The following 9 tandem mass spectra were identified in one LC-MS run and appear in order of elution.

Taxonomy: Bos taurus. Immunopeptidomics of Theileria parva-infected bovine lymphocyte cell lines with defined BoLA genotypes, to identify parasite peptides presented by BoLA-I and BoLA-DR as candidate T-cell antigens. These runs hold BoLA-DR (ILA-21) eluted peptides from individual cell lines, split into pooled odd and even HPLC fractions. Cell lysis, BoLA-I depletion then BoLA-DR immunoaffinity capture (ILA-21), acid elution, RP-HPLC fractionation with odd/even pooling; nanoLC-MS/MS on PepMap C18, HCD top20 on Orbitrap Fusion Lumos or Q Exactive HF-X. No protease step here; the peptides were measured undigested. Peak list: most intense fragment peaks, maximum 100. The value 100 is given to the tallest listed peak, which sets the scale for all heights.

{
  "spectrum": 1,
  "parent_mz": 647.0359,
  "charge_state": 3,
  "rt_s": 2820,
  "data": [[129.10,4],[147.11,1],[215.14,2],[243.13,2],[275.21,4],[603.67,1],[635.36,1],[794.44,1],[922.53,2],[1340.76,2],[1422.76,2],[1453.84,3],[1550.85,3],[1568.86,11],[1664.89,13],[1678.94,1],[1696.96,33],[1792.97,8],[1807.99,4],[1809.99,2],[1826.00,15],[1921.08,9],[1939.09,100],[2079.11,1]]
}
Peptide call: IEKDIAAYIKKEFDKK, 0.99
What each peak is: prec at 1939.09, y14 at 1696.96, y15 at 1826.00, b14 at 1664.89, y13 at 1568.86, b15 at 1792.97, y1-18 at 129.10, y2 at 275.21, y15-18 at 1807.99, y13-18 at 1550.85, y12 at 1453.84, b2 at 243.13, a2 at 215.14, y11 at 1340.76, y7 at 922.53, y14-18 at 1678.94, y6 at 794.44, y1 at 147.11, y10^2 at 635.36

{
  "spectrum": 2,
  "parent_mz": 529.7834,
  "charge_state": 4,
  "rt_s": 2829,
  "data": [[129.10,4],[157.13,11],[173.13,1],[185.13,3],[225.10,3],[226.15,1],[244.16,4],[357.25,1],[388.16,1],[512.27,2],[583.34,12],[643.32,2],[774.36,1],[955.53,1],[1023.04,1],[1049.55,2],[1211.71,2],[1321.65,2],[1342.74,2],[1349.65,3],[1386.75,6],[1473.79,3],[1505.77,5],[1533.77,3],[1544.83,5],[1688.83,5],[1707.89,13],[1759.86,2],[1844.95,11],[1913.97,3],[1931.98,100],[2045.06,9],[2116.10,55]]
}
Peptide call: AISHYAMMKKMQLPELPK, 0.99
What each peak is: y16 at 1931.98, prec at 2116.10, y14 at 1707.89, y5 at 583.34, y15 at 1844.95, a2 at 157.13, y17 at 2045.06, a13 at 1505.77, y13 at 1544.83, y2 at 244.16, y1-18 at 129.10, SH internal at 225.10, b13 at 1533.77, y12 at 1473.79, y16-18 at 1913.97, b2 at 185.13, y11 at 1342.74, b6 at 643.32, b15 at 1759.86, y10 at 1211.71, SHY internal at 388.16, y3 at 357.25, b7 at 774.36, y2-18 at 226.15, y17^2 at 1023.04, y8 at 955.53

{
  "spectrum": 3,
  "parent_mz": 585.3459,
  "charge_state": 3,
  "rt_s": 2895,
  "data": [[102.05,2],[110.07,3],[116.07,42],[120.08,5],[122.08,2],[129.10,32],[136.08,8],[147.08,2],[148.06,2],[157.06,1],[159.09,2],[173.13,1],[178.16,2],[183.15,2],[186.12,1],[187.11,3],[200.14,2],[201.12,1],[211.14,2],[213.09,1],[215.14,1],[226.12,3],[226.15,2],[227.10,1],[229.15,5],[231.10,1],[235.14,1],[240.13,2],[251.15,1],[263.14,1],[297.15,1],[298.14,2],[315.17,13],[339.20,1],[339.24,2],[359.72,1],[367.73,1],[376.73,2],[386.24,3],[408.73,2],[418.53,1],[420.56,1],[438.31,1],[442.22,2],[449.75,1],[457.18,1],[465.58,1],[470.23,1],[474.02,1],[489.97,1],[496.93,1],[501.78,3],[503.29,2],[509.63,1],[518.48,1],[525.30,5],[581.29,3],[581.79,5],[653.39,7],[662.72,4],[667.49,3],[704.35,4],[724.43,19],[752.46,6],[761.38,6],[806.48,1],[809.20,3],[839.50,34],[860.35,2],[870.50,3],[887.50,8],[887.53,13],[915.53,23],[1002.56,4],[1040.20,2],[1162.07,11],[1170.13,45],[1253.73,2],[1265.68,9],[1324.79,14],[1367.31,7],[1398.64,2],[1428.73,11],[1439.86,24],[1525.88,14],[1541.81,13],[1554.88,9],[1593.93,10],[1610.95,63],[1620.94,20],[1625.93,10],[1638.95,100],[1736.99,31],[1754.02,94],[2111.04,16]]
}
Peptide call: KADPLKVYPQLKGSLP, 0.99
What each peak is: b15 at 1638.95, prec at 1754.02, a15 at 1610.95, y1 at 116.07, y8 at 839.50, y13 at 1439.86, b8 at 915.53, b15-18 at 1620.94, y7-18 at 724.43, y12-18 at 1324.79, b14 at 1525.88, a8 at 887.53, b3 at 315.17, y15 at 1625.93, y14 at 1554.88, immonium Y at 136.08, b6 at 653.39, b7 at 752.46, y2 at 229.15, b5 at 525.30, y9 at 1002.56, y9^2 at 501.78, LKGS internal at 386.24, PQ internal at 226.12, b2 at 200.14, b11 at 1253.73, b3-17 at 298.14, y2-18 at 211.14, b7^2 at 376.73, PLK internal at 339.24, b7-18^2 at 367.73, b3-18 at 297.15, b8-17^2 at 449.75, PLKV internal at 438.31, SL internal at 201.12, PQL internal at 339.20, SL-28 internal at 173.13, VY internal at 263.14, VY-28 internal at 235.14, KG internal at 186.12, DP internal at 213.09

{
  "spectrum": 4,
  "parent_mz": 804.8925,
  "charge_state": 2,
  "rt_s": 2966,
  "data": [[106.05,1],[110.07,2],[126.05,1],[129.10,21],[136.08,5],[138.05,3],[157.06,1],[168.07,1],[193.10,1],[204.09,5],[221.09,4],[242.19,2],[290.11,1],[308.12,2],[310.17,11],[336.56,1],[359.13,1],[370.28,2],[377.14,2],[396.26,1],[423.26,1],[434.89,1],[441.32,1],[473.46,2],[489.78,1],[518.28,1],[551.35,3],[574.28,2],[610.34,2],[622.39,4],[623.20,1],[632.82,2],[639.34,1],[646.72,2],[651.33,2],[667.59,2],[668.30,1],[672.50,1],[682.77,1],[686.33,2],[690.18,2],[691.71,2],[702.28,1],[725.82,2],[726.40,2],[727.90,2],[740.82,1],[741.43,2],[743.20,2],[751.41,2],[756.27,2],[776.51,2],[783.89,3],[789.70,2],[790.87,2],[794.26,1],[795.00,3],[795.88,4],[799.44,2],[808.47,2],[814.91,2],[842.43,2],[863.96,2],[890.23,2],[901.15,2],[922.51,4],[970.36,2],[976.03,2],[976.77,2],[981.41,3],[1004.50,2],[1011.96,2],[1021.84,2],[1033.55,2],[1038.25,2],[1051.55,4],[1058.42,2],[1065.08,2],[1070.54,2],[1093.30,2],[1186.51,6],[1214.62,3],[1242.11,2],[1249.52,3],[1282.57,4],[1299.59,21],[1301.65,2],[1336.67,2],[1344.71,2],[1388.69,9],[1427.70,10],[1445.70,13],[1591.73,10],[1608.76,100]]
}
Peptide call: YGSSYENWAKIKY, 0.99
What each peak is: prec at 1608.76, b11 at 1299.59, y12 at 1445.70, y2 at 310.17, b12 at 1427.70, y11 at 1388.69, b10 at 1186.51, immonium Y at 136.08, y5 at 622.39, y8 at 1051.55, y7 at 922.51, b11-17 at 1282.57, prec-18^2 at 795.88, b2 at 221.09, y9 at 1214.62, y4 at 551.35, y6 at 808.47, b9 at 1058.42, b4-18 at 377.14, KIK internal at 370.28, y8-18 at 1033.55, y10 at 1301.65, b3 at 308.12, y11-17^2 at 686.33, b8-17 at 970.36, y10^2 at 651.33, AKIK internal at 441.32, a2 at 193.10, y3 at 423.26, b3-18 at 290.11

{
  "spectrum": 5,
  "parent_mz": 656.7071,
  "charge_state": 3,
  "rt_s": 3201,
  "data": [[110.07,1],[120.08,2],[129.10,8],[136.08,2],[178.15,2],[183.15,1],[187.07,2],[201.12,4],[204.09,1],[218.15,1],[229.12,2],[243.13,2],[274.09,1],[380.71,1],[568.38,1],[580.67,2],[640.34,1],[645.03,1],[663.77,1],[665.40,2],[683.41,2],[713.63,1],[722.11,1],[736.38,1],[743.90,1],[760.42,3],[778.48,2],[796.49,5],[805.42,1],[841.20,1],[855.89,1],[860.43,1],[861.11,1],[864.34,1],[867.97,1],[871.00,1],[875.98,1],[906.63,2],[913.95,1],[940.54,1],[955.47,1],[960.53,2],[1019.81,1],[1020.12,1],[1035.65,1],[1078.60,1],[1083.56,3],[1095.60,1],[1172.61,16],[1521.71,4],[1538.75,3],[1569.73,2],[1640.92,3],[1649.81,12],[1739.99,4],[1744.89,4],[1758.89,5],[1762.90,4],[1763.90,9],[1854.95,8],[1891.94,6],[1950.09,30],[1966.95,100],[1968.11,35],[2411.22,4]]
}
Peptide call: EVVNKLIPDSIGKDIEKA, 0.90
What each peak is: y11 at 1172.61, b7 at 796.49, y16 at 1739.99, a2 at 201.12, y15 at 1640.92, y7 at 760.42, y9 at 960.53, b2 at 229.12, b6-18 at 665.40, b7-18 at 778.48, b6 at 683.41, y16^3 at 580.67, y2 at 218.15, y7^2 at 380.71, b10 at 1095.60, b16^2 at 875.98

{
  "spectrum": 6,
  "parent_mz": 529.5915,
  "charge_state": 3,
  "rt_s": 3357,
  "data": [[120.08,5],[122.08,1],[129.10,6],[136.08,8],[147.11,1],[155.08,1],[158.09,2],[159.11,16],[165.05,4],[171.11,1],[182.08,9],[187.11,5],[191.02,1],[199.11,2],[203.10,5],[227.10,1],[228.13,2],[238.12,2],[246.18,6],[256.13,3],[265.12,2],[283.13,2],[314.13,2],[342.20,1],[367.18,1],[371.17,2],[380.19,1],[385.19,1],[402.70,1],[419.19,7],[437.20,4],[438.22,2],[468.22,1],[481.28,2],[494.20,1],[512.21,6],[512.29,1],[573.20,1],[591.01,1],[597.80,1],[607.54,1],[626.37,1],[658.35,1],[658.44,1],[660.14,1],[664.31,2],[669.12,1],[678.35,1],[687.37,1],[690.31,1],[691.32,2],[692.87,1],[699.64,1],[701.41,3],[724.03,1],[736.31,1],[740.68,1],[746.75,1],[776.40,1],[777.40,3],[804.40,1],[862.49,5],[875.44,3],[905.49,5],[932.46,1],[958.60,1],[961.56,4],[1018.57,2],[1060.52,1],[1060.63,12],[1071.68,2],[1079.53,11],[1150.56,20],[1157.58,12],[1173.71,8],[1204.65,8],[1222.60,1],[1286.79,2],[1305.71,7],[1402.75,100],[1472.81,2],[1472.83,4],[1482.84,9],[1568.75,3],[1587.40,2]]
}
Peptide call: KDFHYIAFGAPGTY, 0.99
What each peak is: b10 at 1150.56, b9 at 1079.53, y1 at 182.08, immonium Y at 136.08, y4-18 at 419.19, immonium F at 120.08, y4 at 437.20, PGT internal at 256.13, b7 at 875.44, b7^2 at 438.22, y2 at 283.13, b5 at 691.32, PGT-18 internal at 238.12, y2-18 at 265.12, b6 at 804.40, a6 at 776.40, b6^2 at 402.70, b2-17 at 227.10

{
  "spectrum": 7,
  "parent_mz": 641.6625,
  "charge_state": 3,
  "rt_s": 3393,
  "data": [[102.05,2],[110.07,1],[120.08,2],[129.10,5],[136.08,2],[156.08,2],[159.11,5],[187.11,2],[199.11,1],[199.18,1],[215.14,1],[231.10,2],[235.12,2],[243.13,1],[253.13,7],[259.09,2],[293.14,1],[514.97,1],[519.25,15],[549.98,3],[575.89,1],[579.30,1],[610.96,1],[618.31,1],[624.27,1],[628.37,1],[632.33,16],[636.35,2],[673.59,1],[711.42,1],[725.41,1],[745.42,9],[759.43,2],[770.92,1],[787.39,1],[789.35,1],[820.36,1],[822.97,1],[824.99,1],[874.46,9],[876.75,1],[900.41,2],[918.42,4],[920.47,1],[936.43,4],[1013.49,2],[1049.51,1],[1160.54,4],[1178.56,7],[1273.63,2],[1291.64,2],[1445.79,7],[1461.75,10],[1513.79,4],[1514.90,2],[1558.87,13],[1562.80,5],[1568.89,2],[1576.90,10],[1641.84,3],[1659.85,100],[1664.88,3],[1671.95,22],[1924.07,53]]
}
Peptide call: EEYGKIDTIEIITDRQ, 0.90
What each peak is: y5 at 632.33, y4 at 519.25, y7 at 874.46, y6 at 745.42, b10 at 1178.56, b8-18 at 918.42, b10-18 at 1160.54, b8 at 936.43, y14 at 1664.88, immonium Y at 136.08, a1 at 102.05, b2 at 259.09, b11 at 1291.64, a2 at 231.10, b11-18 at 1273.63, b9 at 1049.51

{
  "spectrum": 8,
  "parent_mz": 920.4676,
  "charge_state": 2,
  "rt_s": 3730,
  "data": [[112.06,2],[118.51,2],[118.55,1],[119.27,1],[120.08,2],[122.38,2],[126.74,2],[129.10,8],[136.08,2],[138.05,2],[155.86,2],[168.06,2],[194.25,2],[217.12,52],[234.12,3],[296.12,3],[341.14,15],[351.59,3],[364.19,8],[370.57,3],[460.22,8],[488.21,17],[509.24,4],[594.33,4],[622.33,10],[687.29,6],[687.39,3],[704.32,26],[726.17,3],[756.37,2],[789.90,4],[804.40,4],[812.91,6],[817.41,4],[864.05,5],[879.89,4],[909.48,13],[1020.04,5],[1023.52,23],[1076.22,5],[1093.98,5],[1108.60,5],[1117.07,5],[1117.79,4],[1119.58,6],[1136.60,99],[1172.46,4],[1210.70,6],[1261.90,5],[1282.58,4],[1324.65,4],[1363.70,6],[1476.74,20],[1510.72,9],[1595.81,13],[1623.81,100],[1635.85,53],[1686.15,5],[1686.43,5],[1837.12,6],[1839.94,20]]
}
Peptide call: LGSNHISSINLPENFPT, 0.90
What each peak is: b15 at 1623.81, b11 at 1136.60, y2 at 217.12, y6 at 704.32, b10 at 1023.52, b14 at 1476.74, PENF internal at 488.21, PEN internal at 341.14, a15 at 1595.81, b9 at 909.48, b6 at 622.33, y4-18 at 460.22, y3 at 364.19, b11-17 at 1119.58, y6-17 at 687.29, b5 at 509.24, y7 at 817.41, a6 at 594.33, immonium F at 120.08

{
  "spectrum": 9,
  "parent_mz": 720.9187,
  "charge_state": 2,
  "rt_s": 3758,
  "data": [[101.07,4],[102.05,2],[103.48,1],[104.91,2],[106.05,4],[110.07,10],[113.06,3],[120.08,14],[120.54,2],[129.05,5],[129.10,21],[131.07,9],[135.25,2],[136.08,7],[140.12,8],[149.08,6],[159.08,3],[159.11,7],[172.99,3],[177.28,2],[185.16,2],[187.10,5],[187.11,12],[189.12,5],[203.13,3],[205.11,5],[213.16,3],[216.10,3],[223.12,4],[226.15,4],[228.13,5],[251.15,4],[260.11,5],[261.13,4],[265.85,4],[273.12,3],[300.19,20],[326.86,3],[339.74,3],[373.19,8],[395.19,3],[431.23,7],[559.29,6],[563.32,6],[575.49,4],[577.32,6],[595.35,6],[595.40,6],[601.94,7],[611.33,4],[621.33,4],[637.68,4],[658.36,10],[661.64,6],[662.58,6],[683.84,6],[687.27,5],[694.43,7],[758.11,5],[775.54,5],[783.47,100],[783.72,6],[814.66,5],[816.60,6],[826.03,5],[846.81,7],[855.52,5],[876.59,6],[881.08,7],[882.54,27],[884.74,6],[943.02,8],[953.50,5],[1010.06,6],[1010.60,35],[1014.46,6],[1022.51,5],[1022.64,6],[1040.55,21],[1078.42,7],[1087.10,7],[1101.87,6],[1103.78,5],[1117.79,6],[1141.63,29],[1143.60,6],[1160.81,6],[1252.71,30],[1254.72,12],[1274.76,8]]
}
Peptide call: SVIMQVPERIVVA, 0.99
What each peak is: y7 at 783.47, y9 at 1010.60, b11 at 1252.71, y10 at 1141.63, y8 at 882.54, b9 at 1040.55, b3 at 300.19, y11 at 1254.72, b2 at 187.11, b6 at 658.36, IMQ internal at 373.19, PERIVV internal at 694.43, a2 at 159.11, b4 at 431.23, b5 at 559.29, PERIV internal at 595.35, b10^2 at 577.32, y2 at 189.12, QV internal at 228.13, MQ internal at 260.11, immonium Q at 101.07, VI internal at 213.16, VI-28 internal at 185.16, immonium E at 102.05